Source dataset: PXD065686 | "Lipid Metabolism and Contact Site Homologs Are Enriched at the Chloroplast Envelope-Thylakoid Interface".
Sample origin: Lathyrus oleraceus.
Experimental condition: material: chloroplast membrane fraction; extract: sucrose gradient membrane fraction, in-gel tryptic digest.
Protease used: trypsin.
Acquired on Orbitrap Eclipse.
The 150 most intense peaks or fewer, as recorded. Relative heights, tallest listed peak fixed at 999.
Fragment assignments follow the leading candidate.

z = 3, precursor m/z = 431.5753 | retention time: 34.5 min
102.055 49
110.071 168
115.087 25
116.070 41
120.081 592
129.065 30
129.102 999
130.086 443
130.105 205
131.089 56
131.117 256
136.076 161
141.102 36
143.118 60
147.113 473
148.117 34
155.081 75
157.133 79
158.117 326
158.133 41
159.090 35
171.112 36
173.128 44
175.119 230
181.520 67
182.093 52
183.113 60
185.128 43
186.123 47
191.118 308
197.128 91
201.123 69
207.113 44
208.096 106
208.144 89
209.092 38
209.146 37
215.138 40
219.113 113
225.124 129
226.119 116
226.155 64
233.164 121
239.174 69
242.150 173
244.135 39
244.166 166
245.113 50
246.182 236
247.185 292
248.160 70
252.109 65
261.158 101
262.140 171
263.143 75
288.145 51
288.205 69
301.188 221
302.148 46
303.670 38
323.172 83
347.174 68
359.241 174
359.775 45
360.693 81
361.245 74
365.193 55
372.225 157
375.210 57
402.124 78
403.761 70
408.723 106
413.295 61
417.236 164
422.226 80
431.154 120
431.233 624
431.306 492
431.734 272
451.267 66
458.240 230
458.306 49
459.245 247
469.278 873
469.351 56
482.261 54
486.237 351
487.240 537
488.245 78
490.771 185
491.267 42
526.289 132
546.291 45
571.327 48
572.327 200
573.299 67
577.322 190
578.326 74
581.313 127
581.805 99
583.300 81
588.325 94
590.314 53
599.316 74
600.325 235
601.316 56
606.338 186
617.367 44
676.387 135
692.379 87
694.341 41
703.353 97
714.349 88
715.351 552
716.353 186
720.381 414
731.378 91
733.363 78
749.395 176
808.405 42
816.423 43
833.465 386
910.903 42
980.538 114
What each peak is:
ion	m/z
y1 +K	147.113
y2 +P	244.166
y3 +G	301.188
y4 +A	372.225
y5 +P	469.278
y6 +H	606.338
y6++	303.670
y7 +N	720.381
y7++	360.693
y8 +L	833.465
y8++	417.236
y9 +F	980.538
y9++	490.771
y10++ +A	526.289
y11++ +Q	590.314
b2 +LQ	242.150
y1-H2O	129.102
y1-NH3	130.086
y2-H2O	226.155
y7-NH3	703.353
y8-NH3++	408.723
y9-NH3++	482.261
y11-NH3++	581.805
b2-NH3	225.124
int. PAG	226.119
int. PAGP	323.172
int. QAF	347.174
int. LNH	365.193
Imm-H	110.071
Imm-F	120.081
y1-H2O M+1	130.105
y1-NH3 M+1	131.089
y1 M+1	148.117
Suggested sequence: LQAFLNHPAGPK
Assignment confidence: confident
Mods: none
Calculated mass: 1291.7037 Da
Bonds covered: 11 of 11
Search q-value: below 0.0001
Precursor neutral mass: 1291.704 Da
Residues whose order the peaks leave open: none